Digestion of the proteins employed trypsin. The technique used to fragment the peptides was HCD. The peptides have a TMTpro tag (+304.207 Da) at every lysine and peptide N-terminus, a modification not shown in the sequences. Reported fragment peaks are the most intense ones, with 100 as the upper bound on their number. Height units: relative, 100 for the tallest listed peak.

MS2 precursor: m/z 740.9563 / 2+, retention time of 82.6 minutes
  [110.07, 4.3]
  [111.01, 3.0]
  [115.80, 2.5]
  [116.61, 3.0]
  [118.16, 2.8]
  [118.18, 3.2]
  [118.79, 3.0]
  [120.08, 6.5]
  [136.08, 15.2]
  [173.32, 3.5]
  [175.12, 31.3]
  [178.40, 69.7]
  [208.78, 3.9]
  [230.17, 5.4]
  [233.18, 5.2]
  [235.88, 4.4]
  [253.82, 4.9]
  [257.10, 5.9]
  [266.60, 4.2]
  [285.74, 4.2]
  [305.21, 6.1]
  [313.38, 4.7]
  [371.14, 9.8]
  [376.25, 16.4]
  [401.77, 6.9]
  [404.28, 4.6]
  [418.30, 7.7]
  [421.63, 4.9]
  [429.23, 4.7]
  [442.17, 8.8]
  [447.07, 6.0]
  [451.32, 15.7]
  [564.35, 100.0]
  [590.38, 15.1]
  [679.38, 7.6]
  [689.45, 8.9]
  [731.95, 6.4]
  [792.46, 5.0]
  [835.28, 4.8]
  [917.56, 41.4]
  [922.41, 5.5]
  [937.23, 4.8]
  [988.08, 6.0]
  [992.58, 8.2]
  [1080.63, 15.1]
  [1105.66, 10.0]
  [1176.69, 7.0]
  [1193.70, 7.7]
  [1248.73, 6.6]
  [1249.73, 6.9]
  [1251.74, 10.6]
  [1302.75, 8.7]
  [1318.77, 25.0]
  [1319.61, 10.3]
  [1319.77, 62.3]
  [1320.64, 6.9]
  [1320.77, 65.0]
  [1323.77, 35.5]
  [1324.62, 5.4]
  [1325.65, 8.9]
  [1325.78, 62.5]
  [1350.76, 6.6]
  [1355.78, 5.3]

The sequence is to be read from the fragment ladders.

A neutral mass of 1479.898 Da follows from the precursor at m/z 740.9563 with charge 2+.

From the C-terminus, the y series, with water plus one proton (19.018) as its origin:
y1 175.12: +156.10 = R
y 564.35: +389.23 = a gap (residues unknown)
y 679.38: +115.03 = D
y 792.46: +113.08 = L/I
y 992.58: +200.12 = possibly L/I + S, or T + V
y 1105.66: +113.08 = L/I
Taking the last y ion from MH+ leaves 375.25 = A with the terminal +304.21

b series, read from the N-terminus, starting from a proton (1.007):
b1 376.25: +375.24 = A with the terminal +304.21
b3 590.38: +214.13 = possibly L/I + T
b4 689.45: +99.07 = V
b6 917.56: +228.11 = possibly D + L/I, or E + V, or M + P
b7 1080.63: +163.07 = Y
b8 1193.70: +113.07 = L/I
Last b -> MH+ - H2O (whole peptide): 269.19 = possibly L/I + R

From b 590.38, y 992.58 and the neutral mass: 101.05 = T
From b 1193.70, y 175.12 and the neutral mass: 113.09 = L/I

The matched peptide is ALTVIDYLIR, calculated mass 1479.899 Da. The ladders do not distinguish L from I.

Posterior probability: 99%
Assigned peaks: 136.08 -> immonium Y | 175.12 -> y1 | 305.21 -> tag ion | 376.25 -> b1 | 429.23 -> internal TVID | 564.35 -> y4 | 590.38 -> b3 | 679.38 -> y5 | 689.45 -> b4 | 731.95 -> p-H2O++ | 792.46 -> y6 | 917.56 -> b6 | 992.58 -> y8 | 1080.63 -> b7 | 1105.66 -> y9 | 1193.70 -> b8